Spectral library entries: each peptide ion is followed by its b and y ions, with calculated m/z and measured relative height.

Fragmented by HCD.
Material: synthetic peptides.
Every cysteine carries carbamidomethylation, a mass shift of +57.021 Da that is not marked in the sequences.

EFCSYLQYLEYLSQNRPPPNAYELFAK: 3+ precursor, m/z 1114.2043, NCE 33
147.113 43 y1
183.113 5 y3^2
218.150 74 y2
277.118 42 b2
365.218 100 y3
437.149 38 b3
478.302 76 y4
524.181 8 b4
607.345 25 y5
623.827 6 y11^2
687.244 13 b5
701.878 6 y12^2
770.408 12 y6
800.328 5 b6
822.928 11 y14^2
841.445 15 y7
866.444 52 y15^2
922.986 30 y16^2
955.488 5 y8
1004.518 67 y17^2
1052.541 13 y9
1069.039 47 y18^2
1091.450 8 b8
1125.581 70 y19^2
1149.594 22 y10
1207.113 80 y20^2
1246.647 100 y11
1271.142 46 y21^2
1327.684 52 y22^2
1402.748 13 y12
1409.216 12 y23^2
1452.732 20 y24^2
1516.791 16 y13
1532.747 16 y25^2
1644.849 20 y14
1731.881 39 y15
1844.965 9 y16

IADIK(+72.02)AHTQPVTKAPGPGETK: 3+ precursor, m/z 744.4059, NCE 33
147.113 99 y1
185.128 17 b2
248.160 20 y2
300.155 82 b3
413.239 21 b4
909.989 100 y17^2
966.531 38 y18^2
1059.563 50 y20^2

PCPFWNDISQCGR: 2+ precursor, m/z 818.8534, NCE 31
175.119 13 y1
232.140 8 y2
258.091 100 b2
355.143 5 b3
392.171 8 y3
502.212 10 b4
520.230 5 y4
568.251 8 y9^2
607.262 40 y5
641.785 2 y10^2
688.291 2 b5
690.312 21 y11^2
720.346 21 y6
770.327 12 y12^2
802.334 2 b6
835.373 21 y7
917.361 2 b7
949.416 40 y8
1030.445 1 b8
1135.495 44 y9
1282.563 11 y10
1379.616 62 y11
1539.647 1 y12

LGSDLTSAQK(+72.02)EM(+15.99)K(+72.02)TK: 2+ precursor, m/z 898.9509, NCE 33
147.113 16 y1
258.145 3 b3
373.172 100 b4
486.256 10 b5
587.304 7 b6
1210.598 44 y9
1311.646 38 y10
1424.730 16 y11

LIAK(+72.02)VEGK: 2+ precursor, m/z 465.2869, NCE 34
147.113 10 y1
204.134 21 y2
227.175 16 b2
298.213 1 b3
316.684 1 y5^2
333.177 26 y3
352.203 1 y6^2
408.745 2 y7^2
432.245 33 y4
498.329 1 b4
632.361 14 y5
703.398 100 y6
816.483 25 y7

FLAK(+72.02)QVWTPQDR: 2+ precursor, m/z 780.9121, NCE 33
175.119 77 y1
261.160 74 b2
332.197 12 b3
515.257 97 y4
515.259 97 y8^2
532.313 20 b4
616.305 61 y5
802.384 100 y6
901.453 68 y7
1029.511 56 y8
1229.627 12 y9
1300.664 20 y10

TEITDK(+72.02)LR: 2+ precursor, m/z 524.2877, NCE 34
175.119 18 y1
231.098 72 b2
288.203 10 y2
344.182 2 b3
352.701 1 y5^2
409.243 1 y6^2
445.229 1 b4
488.319 23 y3
603.346 27 y4
704.394 100 y5
817.478 97 y6
946.520 7 y7

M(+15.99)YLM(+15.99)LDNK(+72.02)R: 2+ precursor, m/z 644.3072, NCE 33
175.119 23 y1
311.106 63 b2
375.235 11 y2
424.190 64 b3
432.716 5 y6^2
489.278 55 y3
570.790 3 y8^2
571.225 8 b4
604.305 74 y4
717.389 100 y5
864.424 99 y6
977.508 64 y7
1140.572 12 y8

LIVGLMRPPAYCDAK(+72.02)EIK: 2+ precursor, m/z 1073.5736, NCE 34
147.113 85 y1
227.175 79 b2
260.197 86 y2
326.244 10 b3
383.265 35 b4
389.239 34 y3
496.349 16 b5
589.356 27 y4
660.393 57 y5
775.420 13 y6
783.491 100 b7
1048.634 21 b10
1211.697 26 b11